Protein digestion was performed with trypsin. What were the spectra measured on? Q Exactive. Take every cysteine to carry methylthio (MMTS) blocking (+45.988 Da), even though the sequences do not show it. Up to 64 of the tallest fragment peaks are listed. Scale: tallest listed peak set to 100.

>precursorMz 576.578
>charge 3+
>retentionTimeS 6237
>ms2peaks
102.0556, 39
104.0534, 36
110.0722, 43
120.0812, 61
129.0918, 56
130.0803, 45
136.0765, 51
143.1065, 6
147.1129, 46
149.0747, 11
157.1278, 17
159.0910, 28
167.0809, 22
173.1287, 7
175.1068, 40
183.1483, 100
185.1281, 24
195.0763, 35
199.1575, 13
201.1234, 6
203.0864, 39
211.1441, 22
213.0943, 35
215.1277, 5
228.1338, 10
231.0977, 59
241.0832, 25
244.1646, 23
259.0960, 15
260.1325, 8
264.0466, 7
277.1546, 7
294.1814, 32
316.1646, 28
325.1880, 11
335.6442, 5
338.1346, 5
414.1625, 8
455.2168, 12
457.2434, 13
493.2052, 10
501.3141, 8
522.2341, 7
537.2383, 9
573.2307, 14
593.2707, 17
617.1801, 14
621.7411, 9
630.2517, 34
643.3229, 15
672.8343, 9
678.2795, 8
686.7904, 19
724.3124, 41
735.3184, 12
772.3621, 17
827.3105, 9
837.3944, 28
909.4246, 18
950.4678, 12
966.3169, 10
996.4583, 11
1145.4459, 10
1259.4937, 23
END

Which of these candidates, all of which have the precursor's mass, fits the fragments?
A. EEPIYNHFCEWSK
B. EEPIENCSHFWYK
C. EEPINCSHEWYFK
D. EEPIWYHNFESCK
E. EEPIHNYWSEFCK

The answer is EEPINCSHEWYFK, option C. Totals of matched b and y ions: 6 for A, 7 for B, 15 for C, 6 for D and 6 for E.

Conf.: 99%
Peak annotations: y_1 147.1129, y_2 294.1814, y_3 457.2434, y_4 643.3229, y_5 772.3621, y_6 909.4246, y_6++ 455.2168, y_7 996.4583, y_8 1145.4459, y_8++ 573.2307, y_9 1259.4937, y_9++ 630.2517, y_10++ 686.7904, y_11++ 735.3184, b_2 259.0960, y_2-NH3 277.1546, y_9-NH3++ 621.7411, y_10-NH3++ 678.2795, b_2-H2O 241.0832, b_3-H2O 338.1346, a_1 102.0556, a_2 231.0977, internal PI-CO 183.1483, internal PI 211.1441, internal IN 228.1338, internal NC 264.0466, internal PIN 325.1880, imm. H 110.0722, imm. F 120.0812, imm. Y 136.0765, imm. W 159.0910